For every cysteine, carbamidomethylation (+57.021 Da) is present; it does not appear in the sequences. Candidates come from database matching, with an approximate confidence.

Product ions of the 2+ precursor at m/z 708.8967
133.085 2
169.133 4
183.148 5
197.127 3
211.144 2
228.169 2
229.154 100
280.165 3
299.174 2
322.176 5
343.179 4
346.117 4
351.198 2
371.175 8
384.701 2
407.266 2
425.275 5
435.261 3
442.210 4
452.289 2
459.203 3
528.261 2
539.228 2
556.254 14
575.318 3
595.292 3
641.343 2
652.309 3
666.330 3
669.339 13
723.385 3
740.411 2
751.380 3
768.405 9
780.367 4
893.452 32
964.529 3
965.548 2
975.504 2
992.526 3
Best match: [-17.0265]-QIPLCANLVPVPI
Match confidence: very high, 99%
Elemental formula: C66H109N15O17S
Calculated monoisotopic mass: 1415.7847 Da
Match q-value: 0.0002
Observed mass: 1415.779 Da
Residues whose order the peaks leave open: Q1-P3, P10-V11, P12-I13
Peak identities:
197.127 → a(2)
211.144 → y(2)-H2O
229.154 → y(2)
299.174 → internal-ANL
322.176 → b(3)
346.117 → internal-CAN
371.175 → internal-PLC
407.266 → y(4)-H2O
425.275 → y(4)
435.261 → b(4)
442.210 → internal-PLCA
459.203 → internal-LCAN
556.254 → internal-PLCAN
595.292 → b(5)
666.330 → b(6)
669.339 → internal-PLCANL
780.367 → b(7)
893.452 → b(8)
964.529 → a(9)
975.504 → b(9)-NH3
992.526 → b(9)

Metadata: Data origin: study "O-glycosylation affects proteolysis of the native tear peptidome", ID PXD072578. The sample was taken from Homo sapiens. Recorded for this sample: material: tear fluid; extract: endogenous peptides (10 kDa filtrate). Sample preparation did not include digestion with a protease. The fragmentation method was HCD, and the measurements were made on Orbitrap Eclipse.